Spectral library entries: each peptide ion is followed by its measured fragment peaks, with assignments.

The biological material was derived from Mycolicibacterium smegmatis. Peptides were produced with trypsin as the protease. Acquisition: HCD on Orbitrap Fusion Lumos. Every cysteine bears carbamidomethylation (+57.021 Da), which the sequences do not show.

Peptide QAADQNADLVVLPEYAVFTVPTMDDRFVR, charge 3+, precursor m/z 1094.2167
1128.074=999 (y(19)++)
1021.998=775 (y(17)++)
1078.540=610 (y(18)++)
1177.608=555 (y(20)++)
1088.207=483 (p-H2O+++)
1234.147=473 (y(21)++)
1291.662=397 (y(22)++)
1327.179=367 (y(23)++)
1384.201=353 (y(24)++)
682.275=246 (b(7)-NH3)
568.776=220 (y(9)++)
577.353=181 (y(4))
1439.713=175 (y(25)-NH3++)
369.138=163 (b(4)-NH3)
497.196=156 (b(5)-NH3)
1541.253=153 (y(27)++)
368.155=153 (b(4)-H2O)
908.958=150 (y(15)++)
797.301=145 (b(8)-NH3)
742.368=138 (y(12)++)
1448.729=138
289.180=135 (y(4)++)
796.320=131 (b(8)-H2O)
560.268=130 (y(9)-NH3++)
200.102=130 (b(2))
611.242=127 (b(6)-NH3)
386.166=120 (b(4))
244.092=118 (int. DQ)
668.839=116 (y(11)++)
692.383=113 (y(5))
178.210=112
175.118=110 (y(1))
1506.248=108
323.134=100
910.386=94 (b(9)-NH3)
525.225=88
814.326=88 (b(8))
496.211=84 (b(5)-H2O)
461.200=83 (int. PEYA)
421.252=83 (y(3))
Estimated confidence: 99%

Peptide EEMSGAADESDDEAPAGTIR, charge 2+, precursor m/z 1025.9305
614.360=999 (y(6))
1131.521=615 (y(11))
685.397=472 (y(7))
1446.626=388 (y(14))
1260.558=273 (y(12))
814.438=270 (y(8))
1044.490=256 (y(10))
929.469=253 (y(9))
1376.590=200 (y(13) isotope)
1375.578=161 (y(13))
175.118=135 (y(1))
516.176=132 (b(5)-H2O)
262.955=129
259.092=127 (b(2))
498.162=124
446.271=123 (y(4))
902.307=121 (b(9)-H2O)
459.157=120 (b(4)-H2O)
407.043=120
1596.056=115
266.336=113
298.779=110
216.839=102
221.185=97
Estimated confidence: 99%

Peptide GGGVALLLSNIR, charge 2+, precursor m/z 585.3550
715.444=999 (y(6))
602.360=999 (y(5))
489.276=695 (y(4))
899.564=623 (y(8))
828.527=504 (y(7))
243.144=407 (a(4))
129.102=270
566.364=259
342.177=256 (b(5))
314.181=239 (a(5))
410.239=195
427.265=183 (a(6))
271.139=172 (b(4))
243.108=161
260.105=156
909.482=154
120.080=150
713.428=141
367.089=140
715.378=133
227.102=131
117.102=126
576.104=124
455.259=123 (b(6))
172.071=116 (b(3))
323.125=107
339.203=106
178.224=104
323.206=101
469.309=101
669.197=99
175.118=96 (y(1))
297.154=94
402.245=93 (y(3))
533.305=89
911.474=88
540.349=85
535.260=84
740.362=74
Estimated confidence: 99%